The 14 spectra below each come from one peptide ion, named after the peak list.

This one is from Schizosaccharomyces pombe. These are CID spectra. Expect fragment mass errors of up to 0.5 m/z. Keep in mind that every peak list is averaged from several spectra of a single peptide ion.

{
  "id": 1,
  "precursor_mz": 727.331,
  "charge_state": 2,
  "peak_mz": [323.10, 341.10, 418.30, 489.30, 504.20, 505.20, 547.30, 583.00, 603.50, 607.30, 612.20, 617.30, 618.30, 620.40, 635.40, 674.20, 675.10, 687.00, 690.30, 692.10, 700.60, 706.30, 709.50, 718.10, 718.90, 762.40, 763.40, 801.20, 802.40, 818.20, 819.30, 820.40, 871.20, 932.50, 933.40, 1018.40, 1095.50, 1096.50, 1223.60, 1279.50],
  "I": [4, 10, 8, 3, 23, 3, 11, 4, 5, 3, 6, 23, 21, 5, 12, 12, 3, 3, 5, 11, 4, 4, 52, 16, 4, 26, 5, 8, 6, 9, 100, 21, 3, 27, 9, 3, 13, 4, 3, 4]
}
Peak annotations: 418.30 -> y3 +NER, 547.30 -> y4 +E, 762.40 -> y7 +GSA, 819.30 -> y8 +G, 932.50 -> y9 +L, 1095.50 -> y10 +Y, 1223.60 -> y11 +Q, 635.40 -> b5, 1279.50 -> b12, 603.50 -> y11-H2O²⁺, 341.10 -> b3-H2O, 504.20 -> b4-H2O, 617.30 -> b5-H2O, 1018.40 -> b10-H2O, 607.30 -> a5, 618.30 -> y5 or b5-NH3, 763.40 -> y7 M+1, 820.40 -> y8 M+1, 933.40 -> y9 M+1, 1096.50 -> y10 M+1
Best candidate: ETQYLGGSAENER
Match confidence: 0.99

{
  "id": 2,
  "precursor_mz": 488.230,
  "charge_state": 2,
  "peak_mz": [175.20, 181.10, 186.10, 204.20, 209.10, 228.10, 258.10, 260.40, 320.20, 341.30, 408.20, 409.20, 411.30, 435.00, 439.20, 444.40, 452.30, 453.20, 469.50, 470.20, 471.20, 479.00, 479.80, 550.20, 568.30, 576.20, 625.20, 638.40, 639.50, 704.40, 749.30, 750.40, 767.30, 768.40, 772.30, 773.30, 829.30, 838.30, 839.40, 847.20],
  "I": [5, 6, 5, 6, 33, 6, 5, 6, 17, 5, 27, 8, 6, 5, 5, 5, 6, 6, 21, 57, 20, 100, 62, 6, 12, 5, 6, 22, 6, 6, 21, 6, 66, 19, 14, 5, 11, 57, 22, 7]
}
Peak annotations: 204.20 -> y2 +GK, 408.20 -> y4 +GF, 638.40 -> y6 +TE, 767.30 -> y7 +E, 838.30 -> y8 +A, 209.10 -> b2 +HA, 439.20 -> b4 +ET, 568.30 -> b5 +E, 625.20 -> b6 +G, 772.30 -> b7 +F, 829.30 -> b8 +G, 186.10 -> y2-H2O, 749.30 -> y7-H2O, 320.20 -> b3-H2O, 550.20 -> b5-H2O, 181.10 -> a2, 479.00 -> p-H2O²⁺, 409.20 -> y4 M+1, 639.50 -> y6 M+1, 768.40 -> y7 M+1, 773.30 -> b7 M+1, 839.40 -> y8 M+1
Best candidate: HAETEGFGK
Match confidence: 0.99

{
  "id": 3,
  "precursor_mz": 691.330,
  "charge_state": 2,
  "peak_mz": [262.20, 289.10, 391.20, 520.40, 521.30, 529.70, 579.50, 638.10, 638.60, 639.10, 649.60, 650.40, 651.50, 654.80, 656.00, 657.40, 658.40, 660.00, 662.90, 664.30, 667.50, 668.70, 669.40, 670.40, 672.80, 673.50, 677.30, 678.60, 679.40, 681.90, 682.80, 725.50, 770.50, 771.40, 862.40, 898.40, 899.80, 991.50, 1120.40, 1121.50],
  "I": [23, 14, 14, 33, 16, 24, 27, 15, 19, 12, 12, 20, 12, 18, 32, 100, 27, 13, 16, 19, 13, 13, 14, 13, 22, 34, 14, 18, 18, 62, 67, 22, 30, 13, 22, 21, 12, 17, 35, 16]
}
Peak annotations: 262.20 -> y2 +SR, 391.20 -> y3 +E, 520.40 -> y4 +E, 657.40 -> y5 +H, 770.50 -> y6 +I, 898.40 -> y7 +Q, 529.70 -> y8²⁺ +C[Carbamidomethyl], 579.50 -> y9²⁺ +V, 725.50 -> b6, 862.40 -> b7 +H, 991.50 -> b8 +E, 1120.40 -> b9 +E, 682.80 -> p-H2O²⁺, 658.40 -> y5 M+1, 771.40 -> y6 M+1, 1121.50 -> b9 M+1
Best candidate: E[Glu->pyro-Glu]LVC[Carbamidomethyl]QIHEESR
Match confidence: 0.99

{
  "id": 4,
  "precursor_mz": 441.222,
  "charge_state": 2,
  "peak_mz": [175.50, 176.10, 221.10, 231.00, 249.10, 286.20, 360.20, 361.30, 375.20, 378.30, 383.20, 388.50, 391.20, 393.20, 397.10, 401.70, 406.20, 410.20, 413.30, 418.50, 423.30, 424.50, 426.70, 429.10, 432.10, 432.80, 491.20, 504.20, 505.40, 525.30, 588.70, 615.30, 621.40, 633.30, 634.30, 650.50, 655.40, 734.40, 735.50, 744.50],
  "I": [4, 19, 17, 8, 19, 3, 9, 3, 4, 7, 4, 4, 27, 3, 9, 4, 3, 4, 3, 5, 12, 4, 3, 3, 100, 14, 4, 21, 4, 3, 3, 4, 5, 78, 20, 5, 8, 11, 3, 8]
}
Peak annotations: 391.20 -> y3 +SER, 504.20 -> y4 +I, 633.30 -> y5 +E, 734.40 -> y6 +T, 249.10 -> b2 +FT, 378.30 -> b3 +E, 491.20 -> b4 +I, 286.20 -> y2-H2O, 615.30 -> y5-H2O, 231.00 -> b2-H2O, 360.20 -> b3-H2O, 221.10 -> a2, 432.10 -> p-H2O²⁺, 361.30 -> b3-H2O M+1, 505.40 -> y4 M+1, 634.30 -> y5 M+1, 735.50 -> y6 M+1
Best candidate: FTEISER
Match confidence: 0.99

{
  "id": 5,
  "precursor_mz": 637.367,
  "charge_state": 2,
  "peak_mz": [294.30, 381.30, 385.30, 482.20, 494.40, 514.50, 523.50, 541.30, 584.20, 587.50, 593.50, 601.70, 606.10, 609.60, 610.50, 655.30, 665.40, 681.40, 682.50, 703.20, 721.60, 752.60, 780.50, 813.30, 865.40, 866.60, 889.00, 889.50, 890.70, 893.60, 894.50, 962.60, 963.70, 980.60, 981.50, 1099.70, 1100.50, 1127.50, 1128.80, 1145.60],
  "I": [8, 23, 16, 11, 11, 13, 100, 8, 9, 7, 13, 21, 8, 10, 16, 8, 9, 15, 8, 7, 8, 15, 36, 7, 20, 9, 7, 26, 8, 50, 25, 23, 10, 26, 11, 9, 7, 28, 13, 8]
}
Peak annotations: 294.30 -> y2 +FK, 381.30 -> y3 +S, 494.40 -> y4 +I, 593.50 -> y5 +V, 721.60 -> y6 +Q, 889.50 -> y8 +PA, 523.50 -> y9²⁺ +R, 385.30 -> b3 +IDR, 482.20 -> b4 +P, 681.40 -> b6 +AQ, 780.50 -> b7 +V, 893.60 -> b8 +I, 980.60 -> b9 +S, 514.50 -> y9-H2O²⁺, 962.60 -> b9-H2O, 1099.70 -> a10, 682.50 -> b6 M+1, 894.50 -> b8 M+1, 963.70 -> b9-H2O M+1, 981.50 -> b9 M+1
Best candidate: IDRPAQVISFK
Match confidence: 0.99

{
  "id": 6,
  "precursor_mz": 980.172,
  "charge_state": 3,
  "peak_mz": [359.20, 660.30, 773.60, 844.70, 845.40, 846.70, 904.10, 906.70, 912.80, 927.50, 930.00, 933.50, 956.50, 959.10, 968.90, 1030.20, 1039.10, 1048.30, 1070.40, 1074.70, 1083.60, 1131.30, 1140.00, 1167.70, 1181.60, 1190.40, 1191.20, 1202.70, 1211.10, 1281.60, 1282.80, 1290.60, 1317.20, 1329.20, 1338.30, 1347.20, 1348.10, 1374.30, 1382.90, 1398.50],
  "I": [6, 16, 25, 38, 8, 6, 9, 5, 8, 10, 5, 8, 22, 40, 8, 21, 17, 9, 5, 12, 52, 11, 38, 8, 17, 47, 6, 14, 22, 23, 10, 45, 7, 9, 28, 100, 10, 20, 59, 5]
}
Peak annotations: 359.20 -> y3 +IAR, 660.30 -> y6 +TEA, 773.60 -> y7 +I, 844.70 -> y8 +A, 1202.70 -> y12, 1211.10 -> y23²⁺, 912.80 -> b17²⁺, 1048.30 -> b20²⁺ +ASI, 1083.60 -> b21²⁺ +A, 1140.00 -> b22²⁺ +I, 1190.40 -> b23²⁺ +T, 1347.20 -> b26²⁺ +EAI, 1382.90 -> b27²⁺ +A, 1039.10 -> b20-H2O²⁺, 1074.70 -> b21-H2O²⁺, 1131.30 -> b22-H2O²⁺, 1181.60 -> b23-H2O²⁺, 1281.60 -> b25-H2O²⁺, 1338.30 -> b26-H2O²⁺, 1290.60 -> b25²⁺ or b12-H2O
Best candidate: DDSLSPSELQVHDSLLSASIAITEAIAR
Match confidence: 0.90

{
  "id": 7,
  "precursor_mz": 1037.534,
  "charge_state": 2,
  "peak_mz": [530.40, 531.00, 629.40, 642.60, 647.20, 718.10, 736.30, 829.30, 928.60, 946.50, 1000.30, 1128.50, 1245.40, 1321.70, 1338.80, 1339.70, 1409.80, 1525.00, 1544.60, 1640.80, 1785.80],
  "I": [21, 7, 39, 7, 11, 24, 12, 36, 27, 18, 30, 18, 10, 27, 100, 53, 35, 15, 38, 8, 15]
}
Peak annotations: 530.40 -> y4, 629.40 -> y5 +V, 829.30 -> y7 +EA, 928.60 -> y8 +V, 1338.80 -> y12, 1409.80 -> y13 +A, 1525.00 -> y14 +D, 736.30 -> b6, 946.50 -> b8 +PL, 1245.40 -> b11 +SLV, 1544.60 -> b14 +EAV, 1785.80 -> b16 +LQ, 1321.70 -> y12-NH3, 647.20 -> b5-H2O, 718.10 -> b6-H2O, 1640.80 -> b15-NH3, 1128.50 -> y10 or b10-H2O, 1339.70 -> y12 M+1
Best candidate: EAYWDAPLSLVEAVLQNR
Match confidence: 0.99

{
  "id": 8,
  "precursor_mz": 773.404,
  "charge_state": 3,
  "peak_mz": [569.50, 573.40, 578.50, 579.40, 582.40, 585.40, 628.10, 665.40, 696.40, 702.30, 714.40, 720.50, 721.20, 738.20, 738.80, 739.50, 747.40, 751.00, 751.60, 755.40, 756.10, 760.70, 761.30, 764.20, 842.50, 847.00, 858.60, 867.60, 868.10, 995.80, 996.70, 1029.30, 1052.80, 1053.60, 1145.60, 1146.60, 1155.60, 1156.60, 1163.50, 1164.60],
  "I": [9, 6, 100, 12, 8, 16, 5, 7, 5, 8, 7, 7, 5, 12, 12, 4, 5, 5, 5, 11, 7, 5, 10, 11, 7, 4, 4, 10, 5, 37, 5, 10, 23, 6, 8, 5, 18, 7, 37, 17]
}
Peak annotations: 585.40 -> y5, 714.40 -> y6 +E, 842.50 -> y7 +Q, 1155.60 -> y10 +PSE, 578.50 -> y10²⁺, 847.00 -> y15²⁺, 995.80 -> y18²⁺ +PSL, 1052.80 -> y19²⁺ +N, 1163.50 -> b11, 582.40 -> b11²⁺, 738.80 -> b14²⁺ +PSE, 867.60 -> b16²⁺ +QE, 1029.30 -> b19²⁺ +PLI, 696.40 -> y6-H2O, 569.50 -> y10-H2O²⁺, 1145.60 -> b11-H2O, 1156.60 -> y10 M+1, 1164.60 -> b11 M+1
Best candidate: DVNPSLIHSTVPSEQEPLISR
Match confidence: 0.99

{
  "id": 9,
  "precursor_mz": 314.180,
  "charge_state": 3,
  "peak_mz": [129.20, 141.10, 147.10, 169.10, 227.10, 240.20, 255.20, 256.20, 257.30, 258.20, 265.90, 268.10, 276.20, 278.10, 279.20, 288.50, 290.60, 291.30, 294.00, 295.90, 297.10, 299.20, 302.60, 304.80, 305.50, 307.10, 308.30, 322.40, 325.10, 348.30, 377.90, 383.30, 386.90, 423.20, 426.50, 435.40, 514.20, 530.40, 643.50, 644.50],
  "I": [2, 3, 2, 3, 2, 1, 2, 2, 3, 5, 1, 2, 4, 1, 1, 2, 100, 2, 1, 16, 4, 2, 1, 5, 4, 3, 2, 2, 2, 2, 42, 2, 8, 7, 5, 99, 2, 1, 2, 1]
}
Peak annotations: 643.50 -> y5, 386.90 -> y6²⁺ +E, 435.40 -> y7²⁺ +P, 290.60 -> y7³⁺, 169.10 -> b2 +AP, 377.90 -> y6-H2O²⁺, 141.10 -> a2, 644.50 -> y5 M+1
Best candidate: APELFHVK
Match confidence: 0.99

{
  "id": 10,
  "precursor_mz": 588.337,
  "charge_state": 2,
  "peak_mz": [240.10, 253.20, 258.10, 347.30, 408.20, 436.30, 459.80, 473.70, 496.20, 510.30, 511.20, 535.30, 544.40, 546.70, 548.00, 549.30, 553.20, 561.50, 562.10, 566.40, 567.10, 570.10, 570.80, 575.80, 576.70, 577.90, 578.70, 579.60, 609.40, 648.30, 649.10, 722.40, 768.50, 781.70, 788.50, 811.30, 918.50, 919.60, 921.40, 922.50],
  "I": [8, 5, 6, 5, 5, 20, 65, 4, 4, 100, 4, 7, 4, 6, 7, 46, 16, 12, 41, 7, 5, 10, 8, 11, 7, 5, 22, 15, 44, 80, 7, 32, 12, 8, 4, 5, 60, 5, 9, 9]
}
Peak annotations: 347.30 -> y3 +ISK, 510.30 -> y4 +Y, 609.40 -> y5 +V, 722.40 -> y6 +L, 918.50 -> y8 +PV, 459.80 -> y8²⁺, 258.10 -> b2 +EQ, 567.10 -> b5 +PVL, 240.10 -> b2-H2O, 436.30 -> b4-H2O, 549.30 -> b5-H2O, 648.30 -> b6-H2O, 811.30 -> b7-H2O, 511.20 -> y4 M+1, 919.60 -> y8 M+1
Best candidate: EQPVLVYISK
Match confidence: 0.99

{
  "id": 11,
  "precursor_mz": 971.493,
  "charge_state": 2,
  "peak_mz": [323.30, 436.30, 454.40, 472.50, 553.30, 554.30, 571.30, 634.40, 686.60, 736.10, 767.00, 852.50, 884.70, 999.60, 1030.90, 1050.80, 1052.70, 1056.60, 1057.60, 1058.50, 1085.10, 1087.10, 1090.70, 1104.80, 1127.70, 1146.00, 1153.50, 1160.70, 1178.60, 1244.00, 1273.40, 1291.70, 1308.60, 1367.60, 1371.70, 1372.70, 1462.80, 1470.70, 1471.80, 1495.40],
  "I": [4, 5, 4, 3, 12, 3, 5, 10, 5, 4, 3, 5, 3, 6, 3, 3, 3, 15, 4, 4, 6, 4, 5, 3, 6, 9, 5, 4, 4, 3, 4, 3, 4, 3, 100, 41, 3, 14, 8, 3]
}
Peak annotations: 634.40 -> y5, 852.50 -> y7 +SM, 999.60 -> y8 +F, 1056.60 -> y9 +G, 1127.70 -> y10 +A, 1371.70 -> y12 +PF, 686.60 -> y12²⁺, 1470.70 -> y13 +V, 736.10 -> y13²⁺, 571.30 -> b6, 1090.70 -> b11, 1308.60 -> b13 +SM, 454.40 -> b5-H2O, 553.30 -> b6-H2O, 554.30 -> b6-H2O M+1, 1057.60 -> y9 M+1, 1372.70 -> y12 M+1, 1471.80 -> y13 M+1
Best candidate: EGATIVPFAGFSMPVQYK
Match confidence: 0.90

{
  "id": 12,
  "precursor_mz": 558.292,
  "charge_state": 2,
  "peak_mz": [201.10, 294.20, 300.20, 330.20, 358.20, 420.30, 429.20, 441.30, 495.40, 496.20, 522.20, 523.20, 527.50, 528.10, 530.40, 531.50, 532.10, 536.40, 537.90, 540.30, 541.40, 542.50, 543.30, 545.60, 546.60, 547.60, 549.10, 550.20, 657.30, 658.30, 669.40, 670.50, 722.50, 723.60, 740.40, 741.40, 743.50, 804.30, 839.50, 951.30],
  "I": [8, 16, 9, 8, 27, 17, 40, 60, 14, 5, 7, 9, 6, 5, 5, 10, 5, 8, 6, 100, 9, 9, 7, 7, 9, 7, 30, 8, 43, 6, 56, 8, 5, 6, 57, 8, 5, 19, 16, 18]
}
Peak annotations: 294.20 -> y2 +FK, 441.30 -> y3 +F, 540.30 -> y4 +V, 669.40 -> y5 +E, 740.40 -> y6 +A, 839.50 -> y7 +V, 420.30 -> y7²⁺, 722.50 -> y6-H2O, 358.20 -> b3-H2O, 429.20 -> b4-H2O, 657.30 -> b6-H2O, 549.10 -> p-H2O²⁺, 541.40 -> y4 M+1, 658.30 -> b6-H2O M+1, 670.50 -> y5 M+1, 741.40 -> y6 M+1
Best candidate: EFVAEVFFK
Match confidence: 0.99

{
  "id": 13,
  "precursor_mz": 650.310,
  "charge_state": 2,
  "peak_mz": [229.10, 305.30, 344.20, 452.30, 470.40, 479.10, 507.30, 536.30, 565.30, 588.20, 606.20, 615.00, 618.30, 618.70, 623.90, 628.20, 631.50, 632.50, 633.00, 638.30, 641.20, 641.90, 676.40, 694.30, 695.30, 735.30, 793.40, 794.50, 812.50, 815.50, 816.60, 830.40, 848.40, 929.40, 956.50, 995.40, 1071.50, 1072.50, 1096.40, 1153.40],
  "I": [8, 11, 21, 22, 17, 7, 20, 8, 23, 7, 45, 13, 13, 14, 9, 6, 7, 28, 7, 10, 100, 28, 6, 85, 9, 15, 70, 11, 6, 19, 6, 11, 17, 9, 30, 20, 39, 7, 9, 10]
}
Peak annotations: 305.30 -> y3 +TGK, 452.30 -> y4 +M[Oxidation], 565.30 -> y5 +L, 694.30 -> y6 +E, 793.40 -> y7 +V, 956.50 -> y8 +Y, 1071.50 -> y9 +D, 536.30 -> y9²⁺, 229.10 -> b2 +DL, 344.20 -> b3 +D, 507.30 -> b4 +Y, 606.20 -> b5 +V, 735.30 -> b6 +E, 848.40 -> b7 +L, 995.40 -> b8 +M[Oxidation], 1096.40 -> b9 +T, 1153.40 -> b10 +G, 676.40 -> y6-H2O, 588.20 -> b5-H2O, 830.40 -> b7-H2O, 641.20 -> p-H2O²⁺, 695.30 -> y6 M+1, 794.50 -> y7 M+1, 1072.50 -> y9 M+1
Best candidate: DLDYVELM[Oxidation]TGK
Match confidence: 0.99

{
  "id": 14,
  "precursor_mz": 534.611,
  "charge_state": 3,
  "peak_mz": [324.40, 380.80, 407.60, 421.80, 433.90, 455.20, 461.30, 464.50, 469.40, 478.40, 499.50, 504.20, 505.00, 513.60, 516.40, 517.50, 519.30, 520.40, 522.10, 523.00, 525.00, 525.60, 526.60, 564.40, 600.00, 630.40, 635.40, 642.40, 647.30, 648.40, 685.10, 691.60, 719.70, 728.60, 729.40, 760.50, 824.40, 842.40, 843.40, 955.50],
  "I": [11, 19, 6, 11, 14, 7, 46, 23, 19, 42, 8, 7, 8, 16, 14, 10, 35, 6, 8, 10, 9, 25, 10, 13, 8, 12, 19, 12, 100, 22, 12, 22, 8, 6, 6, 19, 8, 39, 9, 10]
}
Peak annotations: 519.30 -> y5, 647.30 -> y6 +Q, 324.40 -> y6²⁺, 760.50 -> y7 +I, 380.80 -> y7²⁺, 642.40 -> b5, 729.40 -> b6 +S, 842.40 -> b7 +L, 421.80 -> b7²⁺, 955.50 -> b8 +I, 478.40 -> b8²⁺, 600.00 -> b10²⁺ +QD, 635.40 -> b11²⁺ +A, 685.10 -> b12²⁺ +V, 728.60 -> b13²⁺ +S, 630.40 -> y6-NH3, 824.40 -> b7-H2O, 469.40 -> b8-H2O²⁺, 520.40 -> y5 M+1, 648.40 -> y6 M+1, 843.40 -> b7 M+1
Best candidate: FDHLESLIQDAVSK
Match confidence: 0.99